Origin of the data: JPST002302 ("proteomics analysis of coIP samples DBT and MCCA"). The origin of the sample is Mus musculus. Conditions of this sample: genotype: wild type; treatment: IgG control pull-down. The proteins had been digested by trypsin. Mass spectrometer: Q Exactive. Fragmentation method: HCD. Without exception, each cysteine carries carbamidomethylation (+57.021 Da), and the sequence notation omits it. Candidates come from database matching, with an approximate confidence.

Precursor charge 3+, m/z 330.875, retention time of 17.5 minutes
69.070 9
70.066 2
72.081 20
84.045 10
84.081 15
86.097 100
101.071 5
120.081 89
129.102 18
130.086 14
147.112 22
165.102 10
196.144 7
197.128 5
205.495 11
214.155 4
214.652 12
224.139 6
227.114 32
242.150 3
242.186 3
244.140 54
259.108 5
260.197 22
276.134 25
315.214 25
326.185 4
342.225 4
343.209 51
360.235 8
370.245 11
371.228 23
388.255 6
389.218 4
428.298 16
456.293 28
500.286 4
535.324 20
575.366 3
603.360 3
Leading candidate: SRVIFQLK [near certain, 99%]
Intensity explained: 88% | Cleavages seen: 6 of 7 | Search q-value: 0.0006 | Neutral mass: 989.603 Da | Stretches of unproven order: S1-R2
Assigned peaks:
imm(L/I): 86.097
imm(F): 120.081
b2: 244.140
b3: 343.209
b2-17: 227.114
b4: 456.293
a3: 315.214
internal FQ: 276.134
y3-17: 371.228
y1: 147.112
y2: 260.197
imm(V): 72.081
y4: 535.324
y1-18: 129.102
a4: 428.298
imm(K-17): 84.081
y1-17: 130.086
y3-18: 370.245
imm(Q-17): 84.045
y3: 388.255
imm(Q): 101.071
internal QL-28: 214.155
b3-17: 326.185
internal IFQ: 389.218
a5: 575.366
internal QL: 242.150
b5: 603.360
y2-18: 242.186